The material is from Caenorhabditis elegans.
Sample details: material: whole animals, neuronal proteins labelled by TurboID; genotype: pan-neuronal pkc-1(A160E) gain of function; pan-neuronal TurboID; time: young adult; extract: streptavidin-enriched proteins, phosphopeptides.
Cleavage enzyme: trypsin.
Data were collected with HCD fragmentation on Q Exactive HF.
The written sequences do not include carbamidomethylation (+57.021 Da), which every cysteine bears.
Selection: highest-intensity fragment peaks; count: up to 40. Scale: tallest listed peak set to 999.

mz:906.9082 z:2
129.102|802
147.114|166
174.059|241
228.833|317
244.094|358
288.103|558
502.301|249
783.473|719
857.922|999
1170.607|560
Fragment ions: {"147.114": "y1", "502.301": "y4", "174.059": "b1", "288.103": "b2", "129.102": "y1-H2O", "783.473": "y7-H3PO4", "1170.607": "y10-H3PO4", "857.922": "parent-H3PO4++", "244.094": "int. NE"}
Rank 1: (ac)-MNEKEEEVS(ph)LNQIK, probability 90%
Modifications: acetylation on the N-terminus and phosphorylation on S9
Monoisotopic mass: 1811.8012 Da
Precursor error: +0.3 ppm
Bond coverage: 4 of 13
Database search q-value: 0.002
Protein: Amino Acid Transporter (aat-2, Q19151)
Taxon: Caenorhabditis elegans
Observed mass: 1811.802 Da
Order not shown by the fragments: E3-L10, N11-I13